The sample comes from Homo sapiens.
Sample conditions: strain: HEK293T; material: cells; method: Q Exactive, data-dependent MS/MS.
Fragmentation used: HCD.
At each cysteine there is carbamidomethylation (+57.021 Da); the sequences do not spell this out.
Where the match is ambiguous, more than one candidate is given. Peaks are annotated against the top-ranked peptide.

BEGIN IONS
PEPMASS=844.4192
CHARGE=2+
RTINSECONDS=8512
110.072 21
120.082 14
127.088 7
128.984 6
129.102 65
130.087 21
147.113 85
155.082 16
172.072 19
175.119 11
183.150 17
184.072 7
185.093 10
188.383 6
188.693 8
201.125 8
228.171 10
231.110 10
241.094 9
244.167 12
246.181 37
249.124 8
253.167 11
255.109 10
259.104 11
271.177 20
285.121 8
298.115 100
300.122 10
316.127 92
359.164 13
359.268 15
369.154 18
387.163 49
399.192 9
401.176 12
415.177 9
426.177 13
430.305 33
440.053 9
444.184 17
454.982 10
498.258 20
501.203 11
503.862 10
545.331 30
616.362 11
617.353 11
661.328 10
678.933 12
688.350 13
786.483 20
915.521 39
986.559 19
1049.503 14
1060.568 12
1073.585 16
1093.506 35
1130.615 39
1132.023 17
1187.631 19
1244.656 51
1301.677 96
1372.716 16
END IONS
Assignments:
y1	147.113
y2	246.181
y3	359.268
y4	430.305
y5	545.331
y7	786.483
y8	915.521
y9	986.559
y10	1073.585
y11	1130.615
y12	1187.631
y13	1244.656
y14	1301.677
y15	1372.716
b2	172.072
b3	259.104
b4	316.127
b5	387.163
b6	444.184
b7	501.203
y1-H2O	129.102
y1-NH3	130.087
y2-H2O	228.171
b3-H2O	241.094
b4-H2O	298.115
b5-H2O	369.154
b6-H2O	426.177
a3	231.110
Match: (+43.01)-AGSGAGGGGSAEQLDALVK
How sure: 0.99
Modified residues: carbamylation on the N-terminus; Molecular formula: C68H114N22O28; Monoisotopic mass: 1686.8173 Da; Mass error: +3.9 ppm; Matched intensity: 69%; Neutral mass: 1686.824 Da; Stretches of unproven order: A1-G2, Q13-L14